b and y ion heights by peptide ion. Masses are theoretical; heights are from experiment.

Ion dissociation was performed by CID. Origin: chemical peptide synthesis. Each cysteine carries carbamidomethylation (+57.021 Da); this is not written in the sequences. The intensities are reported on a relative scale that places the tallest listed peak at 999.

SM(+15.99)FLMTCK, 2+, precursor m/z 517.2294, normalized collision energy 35
(235.075,210) <b2>, (307.143,50) <y2>, (382.143,170) <b3>, (408.191,220) <y3>
(473.713,60) <y7^2>, (495.227,150) <b4>, (539.232,290) <y4>, (626.268,90) <b5>
(652.316,250) <y5>, (727.315,20) <b6>, (799.384,999) <y6>, (887.346,40) <b7>

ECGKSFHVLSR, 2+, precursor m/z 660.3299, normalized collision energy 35
(262.151,140) <y2>, (290.081,40) <b2>, (306.185,20) <y5^2>, (347.102,20) <b3>
(375.235,280) <y3>, (423.235,30) <y7^2>, (473.216,20) <b8^2>, (474.303,250) <y4>
(475.197,110) <b4>, (487.283,80) <y8^2>, (515.793,410) <y9^2>, (529.758,30) <b9^2>
(562.229,40) <b5>, (573.274,30) <b10^2>, (595.809,539) <y10^2>, (611.362,450) <y5>
(709.297,60) <b6>, (758.431,370) <y6>, (845.463,999) <y7>, (846.356,559) <b7>
(945.425,110) <b8>, (973.558,60) <y8>, (1030.579,250) <y9>, (1058.509,80) <b9>
(1145.541,60) <b10>, (1190.610,60) <y10>

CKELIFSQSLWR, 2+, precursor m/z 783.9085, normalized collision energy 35
(289.133,70) <b2>, (361.198,60) <y2>, (418.175,140) <b3>, (462.240,20) <y7^2>
(474.282,60) <y3>, (503.755,30) <b8^2>, (518.782,10) <y8^2>, (531.260,150) <b4>
(547.271,20) <b9^2>, (561.314,130) <y4>, (639.846,30) <y10^2>, (644.344,420) <b5>
(689.373,110) <y5>, (696.853,20) <b11^2>, (703.893,50) <y11^2>, (776.405,380) <y6>
(791.412,40) <b6>, (878.444,40) <b7>, (923.473,999) <y7>, (1006.503,60) <b8>
(1036.557,450) <y8>, (1093.535,30) <b9>, (1149.641,290) <y9>, (1206.619,40) <b10>
(1278.684,300) <y10>, (1392.698,60) <b11>

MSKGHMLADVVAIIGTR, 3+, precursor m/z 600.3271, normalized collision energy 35
(276.167,79) <y2>, (315.700,53) <y6^2>, (333.188,605) <y3>, (365.235,26) <y7^2>
(393.193,53) <b7^2>, (428.712,105) <b8^2>, (446.272,579) <y4>, (486.225,263) <b9^2>
(535.760,657) <b10^2>, (541.255,79) <b5>, (559.356,526) <y5>, (585.294,789) <b11^2>
(620.812,762) <b12^2>, (630.393,841) <y6>, (672.296,26) <b6>, (677.354,973) <b13^2>
(729.462,473) <y7>, (733.897,999) <b14^2>, (762.407,184) <b15^2>, (785.380,53) <b7>
(812.931,53) <b16^2>, (828.530,79) <y8>, (834.467,26) <y16^2>, (856.417,26) <b8>
(943.557,79) <y9>, (971.444,26) <b9>, (1014.594,53) <y10>, (1070.512,79) <b10>

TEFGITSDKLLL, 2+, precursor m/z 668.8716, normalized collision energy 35
(231.098,60) <b2>, (245.186,110) <y2>, (378.166,40) <b3>, (435.187,40) <b4>
(486.365,30) <y4>, (546.782,300) <b10^2>, (548.271,210) <b5>, (553.826,170) <y10^2>
(601.392,60) <y5>, (603.324,999) <b11^2>, (649.319,50) <b6>, (688.424,120) <y6>
(736.351,20) <b7>, (789.472,400) <y7>, (851.378,30) <b8>, (902.556,50) <y8>
(959.577,110) <y9>, (979.473,90) <b9>, (1092.557,709) <b10>, (1106.646,150) <y10>
(1205.641,180) <b11>

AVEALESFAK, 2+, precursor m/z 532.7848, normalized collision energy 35
(171.113,214) <b2>, (218.150,54) <y2>, (300.155,107) <b3>, (347.692,36) <y6^2>
(365.218,125) <y3>, (371.193,214) <b4>, (383.211,18) <y7^2>, (447.732,375) <y8^2>
(452.250,339) <y4>, (484.277,392) <b5>, (497.266,161) <y9^2>, (581.293,464) <y5>
(613.319,285) <b6>, (694.377,428) <y6>, (700.351,125) <b7>, (765.414,428) <y7>
(847.420,71) <b8>, (894.457,999) <y8>, (918.457,178) <b9>

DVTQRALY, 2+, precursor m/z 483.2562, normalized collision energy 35
(182.081,480) <y1>, (215.103,120) <b2>, (295.165,140) <y2>, (316.150,40) <b3>
(336.177,60) <b6^2>, (366.202,30) <y3>, (376.208,310) <y6^2>, (392.719,370) <b7^2>
(425.743,20) <y7^2>, (444.209,30) <b4>, (522.303,60) <y4>, (600.310,70) <b5>
(650.362,80) <y5>, (671.347,210) <b6>, (751.410,350) <y6>, (784.431,999) <b7>

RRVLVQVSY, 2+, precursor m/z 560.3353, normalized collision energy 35
(182.081,217) <y1>, (269.113,348) <y2>, (313.210,174) <b2>, (368.182,391) <y3>
(376.748,695) <b6^2>, (412.278,782) <b3>, (426.282,652) <b7^2>, (469.798,999) <b8^2>
(496.240,43) <y4>, (525.362,87) <b4>, (624.430,130) <b5>, (752.489,87) <b6>
(807.461,43) <y7>, (851.557,87) <b7>, (938.589,87) <b8>, (963.562,43) <y8>

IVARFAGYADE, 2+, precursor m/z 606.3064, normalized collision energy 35
(213.160,100) <b2>, (263.087,340) <y2>, (284.197,10) <b3>, (329.705,10) <b6^2>
(334.124,280) <y3>, (440.298,210) <b4>, (464.712,10) <y8^2>, (475.266,70) <b9^2>
(497.188,190) <y4>, (500.230,30) <y9^2>, (532.780,559) <b10^2>, (549.764,90) <y10^2>
(554.209,390) <y5>, (587.366,140) <b5>, (625.246,80) <y6>, (658.404,539) <b6>
(715.425,200) <b7>, (772.315,70) <y7>, (878.488,999) <b8>, (928.416,70) <y8>
(949.525,699) <b9>, (999.453,400) <y9>, (1064.552,250) <b10>, (1098.521,20) <y10>

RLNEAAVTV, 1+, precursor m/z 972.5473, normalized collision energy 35
(384.235,120) <b3>, (513.278,769) <b4>, (584.315,140) <b5>, (655.352,240) <b6>
(754.421,579) <b7>, (816.446,10) <y8>, (855.468,999) <b8>

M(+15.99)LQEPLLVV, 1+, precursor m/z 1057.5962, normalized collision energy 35
(389.185,20) <b3>, (518.228,50) <b4>, (540.376,160) <y5>, (615.281,20) <b5>
(669.418,60) <y6>, (728.365,100) <b6>, (797.477,40) <y7>, (841.449,490) <b7>
(940.517,999) <b8>

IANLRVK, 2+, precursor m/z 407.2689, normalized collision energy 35
(147.113,60) <y1>, (185.128,270) <b2>, (246.181,50) <y2>, (284.682,20) <b5^2>
(299.171,80) <b3>, (315.208,430) <y5^2>, (334.216,10) <b6^2>, (350.727,999) <y6^2>
(402.282,80) <y3>, (515.366,210) <y4>, (568.357,80) <b5>, (629.409,949) <y5>
(667.425,180) <b6>, (700.446,360) <y6>